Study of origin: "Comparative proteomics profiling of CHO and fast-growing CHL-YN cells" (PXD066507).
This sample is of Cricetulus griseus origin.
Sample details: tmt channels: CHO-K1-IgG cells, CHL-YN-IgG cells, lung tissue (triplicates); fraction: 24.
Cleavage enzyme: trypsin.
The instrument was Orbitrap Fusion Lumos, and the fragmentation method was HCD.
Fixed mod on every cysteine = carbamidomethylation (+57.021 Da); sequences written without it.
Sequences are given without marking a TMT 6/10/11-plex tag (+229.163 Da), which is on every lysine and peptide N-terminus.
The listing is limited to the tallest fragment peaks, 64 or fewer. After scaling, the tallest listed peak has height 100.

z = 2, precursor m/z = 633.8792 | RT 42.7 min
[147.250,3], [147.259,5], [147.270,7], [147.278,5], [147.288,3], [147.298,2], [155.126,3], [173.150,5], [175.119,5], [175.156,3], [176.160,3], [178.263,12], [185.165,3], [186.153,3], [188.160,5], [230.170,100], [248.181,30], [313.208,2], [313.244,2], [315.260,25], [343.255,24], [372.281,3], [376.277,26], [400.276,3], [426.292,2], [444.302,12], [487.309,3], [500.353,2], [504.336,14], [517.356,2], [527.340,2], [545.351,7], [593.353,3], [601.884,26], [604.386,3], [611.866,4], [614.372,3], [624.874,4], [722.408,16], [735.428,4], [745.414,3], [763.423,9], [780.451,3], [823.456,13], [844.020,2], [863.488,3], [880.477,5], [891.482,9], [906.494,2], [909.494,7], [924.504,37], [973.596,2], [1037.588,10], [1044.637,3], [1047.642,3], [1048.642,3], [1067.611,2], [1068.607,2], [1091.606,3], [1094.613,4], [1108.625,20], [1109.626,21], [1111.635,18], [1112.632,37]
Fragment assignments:
376.277: y1
504.336: y2
722.408: y4
823.456: y5
924.504: y6
343.255: b1
444.302: b2
545.351: b3
763.423: b5
891.482: b6
487.309: y2-NH3
906.494: y6-H2O
426.292: b2-H2O
527.340: b3-H2O
614.372: b4-H2O
745.414: b5-H2O
315.260: a1
517.356: a3
735.428: a5
863.488: a6
624.874: p-H2O++
230.170: whole tag
Peptide call: ITTSMQK (confidence 99%)
Modified residues: only the fixed ones; Molecular formula: C49[13C]8H101N11[15N]2O16S; Monoisotopic mass: 1265.7419 Da; Matched intensity: 52%; Backbone bonds with an ion: 5 of 6; Organism: Cricetulus griseus; Neutral mass: 1265.744 Da; Stretches of unproven order: S4-M5